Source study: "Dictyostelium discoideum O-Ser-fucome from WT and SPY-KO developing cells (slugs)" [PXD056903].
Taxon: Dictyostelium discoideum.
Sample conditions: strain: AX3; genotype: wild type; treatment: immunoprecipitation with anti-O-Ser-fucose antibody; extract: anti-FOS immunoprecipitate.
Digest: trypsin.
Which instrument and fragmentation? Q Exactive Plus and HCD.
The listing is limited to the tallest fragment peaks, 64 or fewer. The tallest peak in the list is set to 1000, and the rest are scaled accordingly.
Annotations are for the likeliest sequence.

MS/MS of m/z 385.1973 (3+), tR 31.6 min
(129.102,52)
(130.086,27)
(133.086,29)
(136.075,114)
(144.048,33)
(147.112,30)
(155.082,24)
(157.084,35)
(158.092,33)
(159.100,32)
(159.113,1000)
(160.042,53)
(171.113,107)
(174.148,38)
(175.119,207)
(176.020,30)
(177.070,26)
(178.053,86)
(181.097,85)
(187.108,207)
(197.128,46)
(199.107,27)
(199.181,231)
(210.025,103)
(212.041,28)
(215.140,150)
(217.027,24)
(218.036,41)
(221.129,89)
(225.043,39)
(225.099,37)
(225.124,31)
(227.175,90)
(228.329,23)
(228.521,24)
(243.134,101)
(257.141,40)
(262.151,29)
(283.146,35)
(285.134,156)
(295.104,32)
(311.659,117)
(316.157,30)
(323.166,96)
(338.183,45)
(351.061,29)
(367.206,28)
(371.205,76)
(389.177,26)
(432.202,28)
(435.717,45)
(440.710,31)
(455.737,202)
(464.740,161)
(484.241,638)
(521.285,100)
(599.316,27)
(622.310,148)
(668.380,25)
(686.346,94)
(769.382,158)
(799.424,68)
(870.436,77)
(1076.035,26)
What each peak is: 175.12 -> y1 +R, 338.18 -> y2 +Y, 622.31 -> y4 +HF, 311.66 -> y4^2, 769.38 -> y5 +F, 435.72 -> y6^2 +T, 484.24 -> y7^2 +P, 323.17 -> y7^3, 187.11 -> b2 +SV, 158.09 -> y1-17, 159.11 -> a2, 171.11 -> int PT-28, 181.10 -> int PT-18, 197.13 -> int VP, 199.11 -> int PT, 257.14 -> int FH-28, 285.13 -> int FH, 432.20 -> int FHF, 136.08 -> immonium Y
What it could be:
- SVPTFHFYR 99%
Elemental formula: C56H76N14O13
Calculated mass: 1152.5716 Da
Mass error: -1.3 ppm
Explained intensity: 56%
Bond coverage: 6 of 8
Observed mass: 1152.570 Da